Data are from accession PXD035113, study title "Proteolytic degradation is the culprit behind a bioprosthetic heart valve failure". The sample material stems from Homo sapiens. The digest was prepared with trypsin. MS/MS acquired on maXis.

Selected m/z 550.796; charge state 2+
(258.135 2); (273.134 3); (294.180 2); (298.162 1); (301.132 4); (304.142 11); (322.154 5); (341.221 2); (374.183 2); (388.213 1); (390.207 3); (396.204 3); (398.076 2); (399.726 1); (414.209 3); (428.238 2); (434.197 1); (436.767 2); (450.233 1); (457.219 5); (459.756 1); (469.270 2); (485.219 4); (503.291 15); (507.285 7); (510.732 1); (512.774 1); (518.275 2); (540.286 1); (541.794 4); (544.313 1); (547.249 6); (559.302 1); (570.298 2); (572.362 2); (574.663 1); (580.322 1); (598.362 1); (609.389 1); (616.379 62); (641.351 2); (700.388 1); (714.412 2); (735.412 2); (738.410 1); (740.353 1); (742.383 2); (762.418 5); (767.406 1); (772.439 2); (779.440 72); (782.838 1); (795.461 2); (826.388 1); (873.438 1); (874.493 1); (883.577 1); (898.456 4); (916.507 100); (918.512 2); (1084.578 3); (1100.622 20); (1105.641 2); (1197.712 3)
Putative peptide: SPHYILNTR
ID confidence: 99%
Elemental formula: C49H77N15O14; Calculated mass: 1099.5774 Da; Matched intensity: 75%; Protein's organism: Homo sapiens; Observed mass: 1099.577 Da; Specificity: one end was not made by the enzyme; Order taken from the database: N7-R9
Peak assignments:
- internal-HY-CO, 273.134
- internal-HY, 301.132
- b3-H2O, 304.142
- b3, 322.154
- internal-ILN, 341.221
- y3, 390.207
- y7-NH3^2, 450.233
- a4, 457.219
- b4, 485.219
- y4, 503.291
- y8^2, 507.285
- p-H2O^2, 541.794
- y5-H2O, 598.362
- y5, 616.379
- y6-NH3, 762.418
- y6, 779.440
- y7, 916.507